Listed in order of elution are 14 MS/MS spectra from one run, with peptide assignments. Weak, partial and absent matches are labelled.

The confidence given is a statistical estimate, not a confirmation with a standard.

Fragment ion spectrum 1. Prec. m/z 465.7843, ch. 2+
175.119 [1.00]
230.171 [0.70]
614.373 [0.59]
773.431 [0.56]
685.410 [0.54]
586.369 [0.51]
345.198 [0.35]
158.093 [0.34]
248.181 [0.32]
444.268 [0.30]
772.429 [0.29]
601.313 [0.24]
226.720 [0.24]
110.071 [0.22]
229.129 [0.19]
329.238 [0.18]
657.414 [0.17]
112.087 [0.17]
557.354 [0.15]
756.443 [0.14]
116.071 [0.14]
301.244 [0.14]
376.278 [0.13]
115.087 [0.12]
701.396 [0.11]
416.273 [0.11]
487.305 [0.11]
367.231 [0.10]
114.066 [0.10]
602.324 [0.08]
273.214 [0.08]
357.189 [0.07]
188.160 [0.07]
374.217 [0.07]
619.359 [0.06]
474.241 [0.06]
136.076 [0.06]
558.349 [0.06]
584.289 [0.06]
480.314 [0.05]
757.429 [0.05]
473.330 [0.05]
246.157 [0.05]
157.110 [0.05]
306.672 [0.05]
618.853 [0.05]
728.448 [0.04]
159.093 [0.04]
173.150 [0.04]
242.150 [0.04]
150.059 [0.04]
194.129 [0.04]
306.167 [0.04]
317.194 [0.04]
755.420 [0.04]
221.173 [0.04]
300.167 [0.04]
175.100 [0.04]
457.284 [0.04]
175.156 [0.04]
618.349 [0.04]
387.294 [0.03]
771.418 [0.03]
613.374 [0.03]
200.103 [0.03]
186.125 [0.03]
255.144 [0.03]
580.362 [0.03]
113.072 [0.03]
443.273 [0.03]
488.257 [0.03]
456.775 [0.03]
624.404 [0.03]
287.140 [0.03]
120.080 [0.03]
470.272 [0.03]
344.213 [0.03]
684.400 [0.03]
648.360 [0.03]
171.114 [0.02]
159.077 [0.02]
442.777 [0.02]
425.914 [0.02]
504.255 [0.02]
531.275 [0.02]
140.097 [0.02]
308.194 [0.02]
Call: [TMT6plex]-DVLGAAR [very likely]
Monoisotopic mass: 929.5497 Da
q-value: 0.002
Peak assignments: 112.09 = imm(R-NH3), 157.11 = y1-H2O, 158.09 = y1-NH3, 159.09 = y1-NH3 M+1, 171.11 = internal LG, 175.12 = y1, 200.10 = internal GAA, 229.13 = y2-NH3, 230.17 = intact tag, 242.15 = internal LGA, 246.16 = y2, 300.17 = y3-NH3, 317.19 = y3, 345.20 = b1, 357.19 = y4-NH3, 374.22 = y4, 416.27 = a2, 444.27 = b2, 456.78 = prec-H2O²⁺, 470.27 = y5-NH3, 487.31 = y5, 557.35 = b3, 558.35 = b3 M+1, 586.37 = y6, 614.37 = b4, 657.41 = a5, 685.41 = b5, 728.45 = a6, 756.44 = b6

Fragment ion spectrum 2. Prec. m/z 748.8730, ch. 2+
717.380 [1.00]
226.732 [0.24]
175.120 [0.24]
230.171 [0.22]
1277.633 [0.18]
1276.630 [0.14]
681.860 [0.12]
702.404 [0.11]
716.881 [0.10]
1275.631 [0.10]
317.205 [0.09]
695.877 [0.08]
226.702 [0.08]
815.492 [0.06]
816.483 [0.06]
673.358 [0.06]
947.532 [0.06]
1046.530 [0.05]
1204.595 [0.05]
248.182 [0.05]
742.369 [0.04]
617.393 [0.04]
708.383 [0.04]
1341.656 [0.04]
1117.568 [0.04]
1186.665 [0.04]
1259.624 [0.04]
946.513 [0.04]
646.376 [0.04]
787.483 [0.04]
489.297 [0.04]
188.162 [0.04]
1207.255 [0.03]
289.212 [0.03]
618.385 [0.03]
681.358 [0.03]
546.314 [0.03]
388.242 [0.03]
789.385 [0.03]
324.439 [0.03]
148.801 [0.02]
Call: [TMT6plex]-SATGVGIMM[Oxidation]NDR [likely]; alternatively [TMT6plex]-SATGVGIM[Oxidation]MNDR [long shot]
Same sequence; the site is what is uncertain.
Peak assignments for the leading candidate: 175.12 = y1, 230.17 = intact tag, 289.21 = a1, 317.21 = b1, 388.24 = b2, 489.30 = b3, 546.31 = b4, 702.40 = b6, 716.88 = prec-CH4SO²⁺, 787.48 = a7, 815.49 = b7, 816.48 = b7 M+1, 946.51 = b8

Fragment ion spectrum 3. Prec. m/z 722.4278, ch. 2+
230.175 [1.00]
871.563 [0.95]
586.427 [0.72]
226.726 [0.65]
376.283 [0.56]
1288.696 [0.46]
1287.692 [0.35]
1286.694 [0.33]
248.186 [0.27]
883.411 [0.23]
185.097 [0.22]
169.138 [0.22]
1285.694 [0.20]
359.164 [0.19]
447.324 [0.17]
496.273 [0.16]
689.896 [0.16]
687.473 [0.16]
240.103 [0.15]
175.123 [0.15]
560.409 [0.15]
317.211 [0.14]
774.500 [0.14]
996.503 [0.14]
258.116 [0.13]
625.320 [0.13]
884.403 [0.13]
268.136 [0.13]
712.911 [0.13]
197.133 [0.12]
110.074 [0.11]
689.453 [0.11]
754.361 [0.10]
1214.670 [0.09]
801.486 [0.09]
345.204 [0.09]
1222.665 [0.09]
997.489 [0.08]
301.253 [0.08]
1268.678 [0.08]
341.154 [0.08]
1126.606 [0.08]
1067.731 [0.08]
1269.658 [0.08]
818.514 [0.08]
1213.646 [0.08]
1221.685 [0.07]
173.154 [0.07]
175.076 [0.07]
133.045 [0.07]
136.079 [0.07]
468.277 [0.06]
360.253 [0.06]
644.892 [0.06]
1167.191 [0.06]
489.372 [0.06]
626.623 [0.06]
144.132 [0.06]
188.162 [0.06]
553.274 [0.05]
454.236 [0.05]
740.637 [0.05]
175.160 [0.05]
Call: no peptide assigned

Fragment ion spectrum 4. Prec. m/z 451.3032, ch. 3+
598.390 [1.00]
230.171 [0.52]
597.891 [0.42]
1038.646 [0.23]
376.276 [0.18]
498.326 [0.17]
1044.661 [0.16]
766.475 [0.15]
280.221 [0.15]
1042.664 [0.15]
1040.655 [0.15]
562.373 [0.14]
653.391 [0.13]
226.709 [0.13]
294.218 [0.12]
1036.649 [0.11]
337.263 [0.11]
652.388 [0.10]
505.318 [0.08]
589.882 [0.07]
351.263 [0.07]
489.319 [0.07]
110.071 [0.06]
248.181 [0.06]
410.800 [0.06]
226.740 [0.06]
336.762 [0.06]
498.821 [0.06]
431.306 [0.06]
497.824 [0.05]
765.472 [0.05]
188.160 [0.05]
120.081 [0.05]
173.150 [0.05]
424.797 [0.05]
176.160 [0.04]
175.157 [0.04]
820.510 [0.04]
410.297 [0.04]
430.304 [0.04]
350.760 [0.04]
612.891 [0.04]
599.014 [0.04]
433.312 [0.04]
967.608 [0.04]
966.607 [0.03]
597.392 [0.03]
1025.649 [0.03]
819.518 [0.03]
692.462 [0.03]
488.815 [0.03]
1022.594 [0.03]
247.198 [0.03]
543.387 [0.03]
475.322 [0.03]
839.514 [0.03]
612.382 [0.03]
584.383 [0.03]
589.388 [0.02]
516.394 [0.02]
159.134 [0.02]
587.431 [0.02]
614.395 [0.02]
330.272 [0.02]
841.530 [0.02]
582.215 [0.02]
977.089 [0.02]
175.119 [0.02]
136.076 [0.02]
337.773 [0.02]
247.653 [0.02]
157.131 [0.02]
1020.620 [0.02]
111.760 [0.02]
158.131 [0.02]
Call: none found

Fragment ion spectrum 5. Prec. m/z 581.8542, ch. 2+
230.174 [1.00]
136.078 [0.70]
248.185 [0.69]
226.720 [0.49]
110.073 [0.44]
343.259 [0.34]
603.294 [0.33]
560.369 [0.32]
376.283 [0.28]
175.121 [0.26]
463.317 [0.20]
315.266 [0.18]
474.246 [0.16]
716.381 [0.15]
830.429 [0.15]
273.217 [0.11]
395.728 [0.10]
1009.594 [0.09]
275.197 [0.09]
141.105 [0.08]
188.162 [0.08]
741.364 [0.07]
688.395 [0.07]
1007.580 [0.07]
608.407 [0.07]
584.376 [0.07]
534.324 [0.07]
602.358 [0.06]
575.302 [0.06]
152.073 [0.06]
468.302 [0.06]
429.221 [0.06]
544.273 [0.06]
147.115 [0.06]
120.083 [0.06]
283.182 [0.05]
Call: none found

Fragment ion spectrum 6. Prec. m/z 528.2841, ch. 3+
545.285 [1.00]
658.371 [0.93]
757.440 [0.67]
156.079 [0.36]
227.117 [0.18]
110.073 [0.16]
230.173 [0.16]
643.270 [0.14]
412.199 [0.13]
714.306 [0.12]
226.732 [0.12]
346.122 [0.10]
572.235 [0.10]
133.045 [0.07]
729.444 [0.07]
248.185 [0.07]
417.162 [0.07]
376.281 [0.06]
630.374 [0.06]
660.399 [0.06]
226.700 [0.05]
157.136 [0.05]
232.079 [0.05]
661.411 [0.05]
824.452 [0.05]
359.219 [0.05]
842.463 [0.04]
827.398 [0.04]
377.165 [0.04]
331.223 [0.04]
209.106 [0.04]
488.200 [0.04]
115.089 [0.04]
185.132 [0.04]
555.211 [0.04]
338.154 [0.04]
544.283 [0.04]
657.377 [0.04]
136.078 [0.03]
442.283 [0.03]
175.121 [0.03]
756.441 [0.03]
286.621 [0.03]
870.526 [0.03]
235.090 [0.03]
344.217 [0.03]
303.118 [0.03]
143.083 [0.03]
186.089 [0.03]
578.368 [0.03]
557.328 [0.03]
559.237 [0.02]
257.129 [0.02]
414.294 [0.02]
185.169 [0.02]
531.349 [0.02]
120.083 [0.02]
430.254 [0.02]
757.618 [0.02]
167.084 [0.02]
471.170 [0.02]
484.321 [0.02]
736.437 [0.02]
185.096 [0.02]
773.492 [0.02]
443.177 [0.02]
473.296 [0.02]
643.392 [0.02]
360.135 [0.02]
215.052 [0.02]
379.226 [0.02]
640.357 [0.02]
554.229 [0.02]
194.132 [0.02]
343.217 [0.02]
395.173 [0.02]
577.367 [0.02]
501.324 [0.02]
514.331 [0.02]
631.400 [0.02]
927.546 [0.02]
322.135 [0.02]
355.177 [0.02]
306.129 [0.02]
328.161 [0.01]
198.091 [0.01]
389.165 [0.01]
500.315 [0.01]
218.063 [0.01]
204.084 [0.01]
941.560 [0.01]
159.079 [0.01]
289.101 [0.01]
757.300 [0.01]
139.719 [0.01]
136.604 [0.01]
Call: unassigned

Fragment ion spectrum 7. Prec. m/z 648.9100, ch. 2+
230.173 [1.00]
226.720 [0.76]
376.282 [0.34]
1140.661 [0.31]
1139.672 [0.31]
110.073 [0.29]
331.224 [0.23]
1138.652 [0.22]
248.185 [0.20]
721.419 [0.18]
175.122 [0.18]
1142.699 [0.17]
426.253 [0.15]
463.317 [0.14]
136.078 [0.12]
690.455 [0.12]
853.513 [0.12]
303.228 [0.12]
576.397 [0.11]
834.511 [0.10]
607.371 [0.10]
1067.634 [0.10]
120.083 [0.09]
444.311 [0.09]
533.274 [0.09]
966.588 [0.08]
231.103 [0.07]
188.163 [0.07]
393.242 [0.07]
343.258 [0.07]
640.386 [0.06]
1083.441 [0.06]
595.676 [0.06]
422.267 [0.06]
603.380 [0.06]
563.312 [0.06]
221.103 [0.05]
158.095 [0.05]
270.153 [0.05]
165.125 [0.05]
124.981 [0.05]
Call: [TMT6plex]-TIYNISK[TMT6plex] [very likely]
Monoisotopic mass: 1295.7855 Da
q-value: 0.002
Peak assignments: 136.08 = imm(Y), 230.17 = intact tag, 303.23 = a1, 331.22 = b1, 376.28 = y1, 444.31 = b2, 463.32 = y2, 576.40 = y3, 607.37 = b3, 640.39 = prec-NH3²⁺, 690.46 = y4, 721.42 = b4, 834.51 = b5, 853.51 = y5, 966.59 = y6

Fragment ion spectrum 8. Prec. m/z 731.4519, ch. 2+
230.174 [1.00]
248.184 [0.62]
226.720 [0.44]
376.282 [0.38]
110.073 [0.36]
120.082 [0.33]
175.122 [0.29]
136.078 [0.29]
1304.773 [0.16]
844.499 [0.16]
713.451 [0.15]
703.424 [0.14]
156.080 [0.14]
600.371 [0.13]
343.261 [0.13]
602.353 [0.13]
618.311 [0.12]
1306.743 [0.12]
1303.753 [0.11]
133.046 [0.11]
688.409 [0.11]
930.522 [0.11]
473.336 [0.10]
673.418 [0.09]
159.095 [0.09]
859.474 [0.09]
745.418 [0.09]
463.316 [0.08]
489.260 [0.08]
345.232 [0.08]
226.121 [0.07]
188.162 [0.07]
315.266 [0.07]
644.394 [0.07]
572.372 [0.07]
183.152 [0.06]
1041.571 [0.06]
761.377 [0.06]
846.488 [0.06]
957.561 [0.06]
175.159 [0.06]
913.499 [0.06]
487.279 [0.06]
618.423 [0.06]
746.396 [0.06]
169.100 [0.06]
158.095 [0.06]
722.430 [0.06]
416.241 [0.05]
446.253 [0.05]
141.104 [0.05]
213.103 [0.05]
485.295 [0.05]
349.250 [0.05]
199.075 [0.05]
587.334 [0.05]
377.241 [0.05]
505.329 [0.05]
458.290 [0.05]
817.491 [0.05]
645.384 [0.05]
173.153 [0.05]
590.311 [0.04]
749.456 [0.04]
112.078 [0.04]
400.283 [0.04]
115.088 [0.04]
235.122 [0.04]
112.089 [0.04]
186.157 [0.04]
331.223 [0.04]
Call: [TMT6plex]-GEALLMLEK[TMT6plex] [very likely]
Monoisotopic mass: 1460.8678 Da
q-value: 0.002
Peak assignments: 230.17 = intact tag, 376.28 = y1, 416.24 = b2, 487.28 = b3, 505.33 = y2, 572.37 = a4, 600.37 = b4, 618.42 = y3, 713.45 = b5, 749.46 = y4, 844.50 = b6

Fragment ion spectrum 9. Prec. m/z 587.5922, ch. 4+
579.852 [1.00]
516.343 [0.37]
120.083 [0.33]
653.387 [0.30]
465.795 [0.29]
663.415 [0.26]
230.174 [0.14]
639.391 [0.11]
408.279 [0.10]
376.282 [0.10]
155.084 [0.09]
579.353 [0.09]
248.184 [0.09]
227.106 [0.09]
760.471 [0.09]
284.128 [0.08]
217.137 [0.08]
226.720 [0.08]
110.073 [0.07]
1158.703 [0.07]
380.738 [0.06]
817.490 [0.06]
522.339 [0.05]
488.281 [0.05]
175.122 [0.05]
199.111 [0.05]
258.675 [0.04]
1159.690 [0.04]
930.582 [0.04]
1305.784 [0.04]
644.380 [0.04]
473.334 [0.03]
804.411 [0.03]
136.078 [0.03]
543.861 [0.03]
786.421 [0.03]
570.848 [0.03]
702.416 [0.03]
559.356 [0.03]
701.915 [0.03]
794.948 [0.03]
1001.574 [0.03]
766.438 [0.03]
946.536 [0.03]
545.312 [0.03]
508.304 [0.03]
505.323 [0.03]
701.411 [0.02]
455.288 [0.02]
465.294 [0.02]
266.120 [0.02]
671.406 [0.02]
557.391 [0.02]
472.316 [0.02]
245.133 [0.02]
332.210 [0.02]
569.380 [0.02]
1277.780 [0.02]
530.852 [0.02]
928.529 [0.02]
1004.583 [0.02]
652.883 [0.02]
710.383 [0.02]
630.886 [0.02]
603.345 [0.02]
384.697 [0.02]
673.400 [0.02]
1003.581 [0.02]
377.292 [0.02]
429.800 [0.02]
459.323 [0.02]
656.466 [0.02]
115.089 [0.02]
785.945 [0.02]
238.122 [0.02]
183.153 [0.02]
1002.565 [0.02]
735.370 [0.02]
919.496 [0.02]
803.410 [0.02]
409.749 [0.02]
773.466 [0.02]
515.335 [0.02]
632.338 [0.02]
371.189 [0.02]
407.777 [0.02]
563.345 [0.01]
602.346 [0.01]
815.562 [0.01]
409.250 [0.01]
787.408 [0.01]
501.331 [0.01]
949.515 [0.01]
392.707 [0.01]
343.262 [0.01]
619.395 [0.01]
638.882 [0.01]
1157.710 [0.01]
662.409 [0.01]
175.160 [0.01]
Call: unassigned

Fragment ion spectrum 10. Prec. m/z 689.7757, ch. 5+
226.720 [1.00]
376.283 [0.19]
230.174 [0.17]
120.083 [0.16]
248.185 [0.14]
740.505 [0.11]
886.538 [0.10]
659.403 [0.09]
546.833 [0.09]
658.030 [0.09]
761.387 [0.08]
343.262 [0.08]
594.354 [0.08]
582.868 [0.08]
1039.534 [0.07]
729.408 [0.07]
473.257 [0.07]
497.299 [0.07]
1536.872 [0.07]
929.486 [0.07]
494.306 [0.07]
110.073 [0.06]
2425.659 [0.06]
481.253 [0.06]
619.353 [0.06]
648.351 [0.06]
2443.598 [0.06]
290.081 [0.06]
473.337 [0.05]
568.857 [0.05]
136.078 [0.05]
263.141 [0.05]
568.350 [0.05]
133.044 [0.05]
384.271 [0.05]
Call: no peptide assigned

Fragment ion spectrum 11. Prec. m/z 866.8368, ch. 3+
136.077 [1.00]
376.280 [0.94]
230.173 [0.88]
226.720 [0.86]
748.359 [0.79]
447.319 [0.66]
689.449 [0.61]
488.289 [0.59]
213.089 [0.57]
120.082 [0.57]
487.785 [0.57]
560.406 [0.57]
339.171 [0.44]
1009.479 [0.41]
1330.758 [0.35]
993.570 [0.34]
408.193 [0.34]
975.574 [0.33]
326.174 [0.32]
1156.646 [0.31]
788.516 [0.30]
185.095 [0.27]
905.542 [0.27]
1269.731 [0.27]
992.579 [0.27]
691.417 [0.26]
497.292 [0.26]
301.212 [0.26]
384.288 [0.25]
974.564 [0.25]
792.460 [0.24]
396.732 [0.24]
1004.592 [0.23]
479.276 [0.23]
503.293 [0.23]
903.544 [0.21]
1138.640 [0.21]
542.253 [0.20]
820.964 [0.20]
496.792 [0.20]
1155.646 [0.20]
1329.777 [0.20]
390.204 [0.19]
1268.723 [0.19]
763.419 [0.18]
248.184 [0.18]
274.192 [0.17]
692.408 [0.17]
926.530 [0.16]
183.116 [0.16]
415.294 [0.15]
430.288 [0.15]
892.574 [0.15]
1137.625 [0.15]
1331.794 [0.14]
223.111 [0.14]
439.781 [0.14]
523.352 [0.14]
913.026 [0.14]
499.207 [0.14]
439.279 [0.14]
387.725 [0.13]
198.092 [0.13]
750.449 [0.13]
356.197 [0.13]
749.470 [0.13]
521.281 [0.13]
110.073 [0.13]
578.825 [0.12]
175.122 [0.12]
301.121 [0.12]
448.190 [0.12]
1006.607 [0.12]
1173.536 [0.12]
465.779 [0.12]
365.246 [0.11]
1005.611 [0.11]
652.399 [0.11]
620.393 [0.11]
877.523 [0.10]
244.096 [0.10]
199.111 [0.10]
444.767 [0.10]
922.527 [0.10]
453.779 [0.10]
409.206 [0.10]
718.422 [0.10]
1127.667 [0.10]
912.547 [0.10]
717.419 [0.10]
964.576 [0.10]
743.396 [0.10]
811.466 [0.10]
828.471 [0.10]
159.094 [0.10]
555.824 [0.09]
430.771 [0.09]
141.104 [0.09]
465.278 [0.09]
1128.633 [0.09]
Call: unidentified

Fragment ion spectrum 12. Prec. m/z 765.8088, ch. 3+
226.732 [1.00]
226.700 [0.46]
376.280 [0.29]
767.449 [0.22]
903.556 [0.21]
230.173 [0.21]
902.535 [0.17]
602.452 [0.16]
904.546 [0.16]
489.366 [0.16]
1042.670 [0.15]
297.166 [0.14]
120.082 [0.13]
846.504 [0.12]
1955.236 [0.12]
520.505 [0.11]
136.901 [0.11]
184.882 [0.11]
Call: unidentified

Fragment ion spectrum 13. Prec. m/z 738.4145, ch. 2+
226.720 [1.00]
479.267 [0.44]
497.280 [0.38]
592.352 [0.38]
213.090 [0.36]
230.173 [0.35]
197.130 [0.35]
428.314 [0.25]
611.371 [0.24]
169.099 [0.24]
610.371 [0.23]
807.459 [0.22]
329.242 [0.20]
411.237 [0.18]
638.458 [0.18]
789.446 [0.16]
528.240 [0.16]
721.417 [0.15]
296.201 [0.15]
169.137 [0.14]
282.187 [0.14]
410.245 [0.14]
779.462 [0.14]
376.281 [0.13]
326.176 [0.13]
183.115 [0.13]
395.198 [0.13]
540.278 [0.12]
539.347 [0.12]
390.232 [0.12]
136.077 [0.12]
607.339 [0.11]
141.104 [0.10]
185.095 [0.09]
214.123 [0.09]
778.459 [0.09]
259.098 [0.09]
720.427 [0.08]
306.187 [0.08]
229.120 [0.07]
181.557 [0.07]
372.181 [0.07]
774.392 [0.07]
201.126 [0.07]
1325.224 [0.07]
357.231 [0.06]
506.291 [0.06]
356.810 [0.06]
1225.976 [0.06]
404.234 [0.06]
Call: not identified

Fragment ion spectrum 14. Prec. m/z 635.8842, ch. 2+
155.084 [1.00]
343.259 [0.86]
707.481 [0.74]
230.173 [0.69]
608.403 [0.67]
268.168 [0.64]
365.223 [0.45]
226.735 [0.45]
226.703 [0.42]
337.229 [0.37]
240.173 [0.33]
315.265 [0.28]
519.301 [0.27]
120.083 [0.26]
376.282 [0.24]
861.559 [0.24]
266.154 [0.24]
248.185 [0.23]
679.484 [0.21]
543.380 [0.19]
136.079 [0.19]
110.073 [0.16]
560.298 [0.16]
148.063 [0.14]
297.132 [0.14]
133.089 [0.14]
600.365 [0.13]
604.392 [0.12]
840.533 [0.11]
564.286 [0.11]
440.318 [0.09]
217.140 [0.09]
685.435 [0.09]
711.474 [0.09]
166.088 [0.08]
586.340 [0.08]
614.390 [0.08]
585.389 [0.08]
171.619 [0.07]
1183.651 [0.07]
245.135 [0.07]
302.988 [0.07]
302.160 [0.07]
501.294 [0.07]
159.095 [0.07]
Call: none found

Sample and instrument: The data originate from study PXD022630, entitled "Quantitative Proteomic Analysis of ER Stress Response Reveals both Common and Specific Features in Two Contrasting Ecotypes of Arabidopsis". The sample derives from Arabidopsis thaliana. Whole 9-day-old seedlings treated 12 h with 5 µg/mL tunicamycin or untreated; urea lysis, TCA precipitation, trypsin digestion, TMT labelling, high-pH reverse-phase fractionation, nanoLC-MS/MS on Q Exactive Plus. Experimental condition: material: whole seedlings. Protease: trypsin. Frag. method: HCD.